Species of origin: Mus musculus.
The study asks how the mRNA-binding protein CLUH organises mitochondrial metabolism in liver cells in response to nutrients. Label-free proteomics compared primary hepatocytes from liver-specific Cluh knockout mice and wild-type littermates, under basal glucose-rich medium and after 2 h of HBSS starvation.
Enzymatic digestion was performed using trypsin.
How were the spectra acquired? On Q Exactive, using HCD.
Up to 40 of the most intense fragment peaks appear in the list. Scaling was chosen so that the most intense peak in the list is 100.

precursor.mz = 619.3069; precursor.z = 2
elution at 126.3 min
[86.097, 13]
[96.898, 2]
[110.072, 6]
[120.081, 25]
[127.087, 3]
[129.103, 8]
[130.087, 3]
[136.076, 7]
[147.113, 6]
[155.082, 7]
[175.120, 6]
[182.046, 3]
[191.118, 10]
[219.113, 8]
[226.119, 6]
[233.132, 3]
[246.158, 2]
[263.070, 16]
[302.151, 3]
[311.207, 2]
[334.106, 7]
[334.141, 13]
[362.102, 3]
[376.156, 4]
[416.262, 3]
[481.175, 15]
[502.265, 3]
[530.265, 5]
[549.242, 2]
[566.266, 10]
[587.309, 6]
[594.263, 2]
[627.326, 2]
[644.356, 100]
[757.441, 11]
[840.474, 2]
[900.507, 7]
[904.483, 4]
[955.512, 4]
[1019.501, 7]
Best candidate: FADM[Oxidation]IPMGLAR (99%)
Modified residues: oxidation on M4; Error: -0.2 ppm; Share of listed intensity explained: 79%; Bond coverage: 7 of 10; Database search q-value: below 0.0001; From protein: Cytochrome P450 2A5 (Cyp2a5, P20852); Position in protein: 362-372; Protein's organism: Mus musculus; Order not fixed by the main ion series: F1-A2, P6-M7, G8-L9
Annotation: immonium L/I = 86.097, immonium F = 120.081, y1 = 175.120, a2 = 191.118, b2 = 219.113, y2 = 246.158, int. DM[Oxidation] = 263.070, int. ADM[Oxidation] = 334.106, b3 = 334.141, int. DM[Oxidation]I = 376.156, y4 = 416.262, b4 = 481.175, b5-CH4SO = 530.265, a5 = 566.266, precursor-CH4SO^2+ = 587.309, b5 = 594.263, y6-NH3 = 627.326, y6 = 644.356, y7 = 757.441, y8-CH4SO = 840.474, y8 = 904.483, y9-CH4SO = 955.512, y9 = 1019.501